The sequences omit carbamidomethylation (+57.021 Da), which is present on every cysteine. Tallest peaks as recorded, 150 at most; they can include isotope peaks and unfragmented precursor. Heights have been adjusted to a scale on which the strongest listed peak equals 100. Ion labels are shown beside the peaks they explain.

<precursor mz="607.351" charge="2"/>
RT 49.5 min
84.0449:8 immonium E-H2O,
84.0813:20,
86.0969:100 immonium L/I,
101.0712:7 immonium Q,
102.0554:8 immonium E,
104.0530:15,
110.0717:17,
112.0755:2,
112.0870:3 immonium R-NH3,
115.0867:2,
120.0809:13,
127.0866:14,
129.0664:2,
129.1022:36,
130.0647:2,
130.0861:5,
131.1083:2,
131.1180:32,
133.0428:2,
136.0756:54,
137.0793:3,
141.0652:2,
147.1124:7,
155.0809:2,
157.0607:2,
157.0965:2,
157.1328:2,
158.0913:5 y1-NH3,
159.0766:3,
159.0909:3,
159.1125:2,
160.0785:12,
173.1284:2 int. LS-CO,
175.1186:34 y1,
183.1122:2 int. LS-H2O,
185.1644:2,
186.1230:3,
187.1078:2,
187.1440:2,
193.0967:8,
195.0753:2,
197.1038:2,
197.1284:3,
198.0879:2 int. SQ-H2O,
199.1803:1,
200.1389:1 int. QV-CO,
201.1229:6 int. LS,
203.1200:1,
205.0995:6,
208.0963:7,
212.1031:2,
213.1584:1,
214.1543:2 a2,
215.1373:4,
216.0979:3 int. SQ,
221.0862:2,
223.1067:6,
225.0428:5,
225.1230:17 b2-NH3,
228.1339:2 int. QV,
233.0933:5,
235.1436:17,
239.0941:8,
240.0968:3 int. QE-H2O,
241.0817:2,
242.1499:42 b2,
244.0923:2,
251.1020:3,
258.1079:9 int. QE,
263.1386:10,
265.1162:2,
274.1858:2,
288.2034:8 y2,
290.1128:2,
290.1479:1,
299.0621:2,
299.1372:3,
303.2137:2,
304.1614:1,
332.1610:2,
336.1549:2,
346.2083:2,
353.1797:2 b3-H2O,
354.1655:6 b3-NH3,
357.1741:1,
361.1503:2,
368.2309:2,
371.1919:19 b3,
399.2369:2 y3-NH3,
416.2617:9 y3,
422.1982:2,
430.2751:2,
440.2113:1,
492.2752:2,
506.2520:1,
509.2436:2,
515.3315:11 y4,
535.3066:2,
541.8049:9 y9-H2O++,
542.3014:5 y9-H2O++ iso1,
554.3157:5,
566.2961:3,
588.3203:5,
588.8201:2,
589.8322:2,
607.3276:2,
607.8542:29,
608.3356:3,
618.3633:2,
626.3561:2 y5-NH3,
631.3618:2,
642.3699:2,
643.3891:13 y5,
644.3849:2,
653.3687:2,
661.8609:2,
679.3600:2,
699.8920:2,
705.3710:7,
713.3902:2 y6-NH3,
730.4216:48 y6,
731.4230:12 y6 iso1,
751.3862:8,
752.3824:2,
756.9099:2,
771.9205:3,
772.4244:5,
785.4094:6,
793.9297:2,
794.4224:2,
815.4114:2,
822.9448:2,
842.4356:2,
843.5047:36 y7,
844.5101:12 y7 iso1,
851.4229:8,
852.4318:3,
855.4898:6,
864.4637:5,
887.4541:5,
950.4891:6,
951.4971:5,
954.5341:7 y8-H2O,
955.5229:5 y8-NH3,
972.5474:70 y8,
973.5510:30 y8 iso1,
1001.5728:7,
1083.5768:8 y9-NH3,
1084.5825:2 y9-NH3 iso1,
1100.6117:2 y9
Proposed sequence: LQELSQVQLR
Match confidence: 99%
Other contenders: -
Modifications: none
Formula: C52H92N16O17
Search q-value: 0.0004
Protein: Dynactin subunit 3 (DPMN_104385, A0A9D4K304)
Taxon: Dreissena polymorpha
Observed mass: 1212.687 Da
Residues whose order the peaks leave open: none
Probable co-eluting peptide: VYVGDLGYGAAK [z=2] - 147.1124 (y1), 263.1386 (b2), 346.2083 (y4), 566.2961 (y6), 851.4229 (y9), 950.4891 (y10)

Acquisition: organism=Dreissena polymorpha. Digest: trypsin. Instrument: Q Exactive HF.